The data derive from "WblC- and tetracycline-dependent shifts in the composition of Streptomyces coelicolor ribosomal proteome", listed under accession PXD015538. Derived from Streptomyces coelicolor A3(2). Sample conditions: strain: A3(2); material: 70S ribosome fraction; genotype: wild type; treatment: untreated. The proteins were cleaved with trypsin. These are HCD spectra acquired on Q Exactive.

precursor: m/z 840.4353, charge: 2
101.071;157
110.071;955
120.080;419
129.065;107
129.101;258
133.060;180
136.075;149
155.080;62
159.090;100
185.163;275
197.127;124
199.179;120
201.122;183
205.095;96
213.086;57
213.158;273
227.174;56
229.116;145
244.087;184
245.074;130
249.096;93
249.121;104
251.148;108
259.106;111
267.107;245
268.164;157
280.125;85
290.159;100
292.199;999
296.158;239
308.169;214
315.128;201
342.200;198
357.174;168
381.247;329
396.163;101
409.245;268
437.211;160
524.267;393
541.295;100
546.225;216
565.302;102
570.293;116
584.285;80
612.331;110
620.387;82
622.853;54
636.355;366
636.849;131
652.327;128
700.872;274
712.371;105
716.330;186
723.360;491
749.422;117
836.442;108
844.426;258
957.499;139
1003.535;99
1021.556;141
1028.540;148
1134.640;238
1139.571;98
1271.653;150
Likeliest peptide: (-17.03)-QALLDQALKGLHEFGG
Est. probability: 99%
Other possibilities: nothing close
Chemical formula: C76H118N20O23
Theoretical neutral mass: 1678.8679 Da
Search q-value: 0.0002
Protein: Uncharacterized protein (SCO1512, Q9L295)
Organism: Streptomyces coelicolor
Annotation: 101.071 -> imm(Q); 110.071 -> imm(H); 120.080 -> imm(F); 133.060 -> y2; 155.080 -> a2; 199.179 -> internal LL-CO; 201.122 -> internal LD-CO; 205.095 -> internal FG; 227.174 -> internal LL; 229.116 -> internal LD; 249.096 -> internal HE-H2O; 251.148 -> internal LH; 267.107 -> internal HE; 268.164 -> a3; 280.125 -> y3; 296.158 -> b3; 308.169 -> internal GLH; 315.128 -> internal DQA; 342.200 -> internal LLD; 357.174 -> internal LDQ; 381.247 -> a4; 409.245 -> b4; 437.211 -> internal GLHE; 524.267 -> b5; 546.225 -> y5; 570.293 -> y11-NH3²⁺; 636.355 -> b12²⁺; 652.327 -> b6; 700.872 -> b13²⁺; 716.330 -> y7; 723.360 -> b7; 836.442 -> b8; 844.426 -> y8; 957.499 -> y9; 1003.535 -> b10-H2O; 1021.556 -> b10; 1028.540 -> y10; 1134.640 -> b11; 1139.571 -> y11-NH3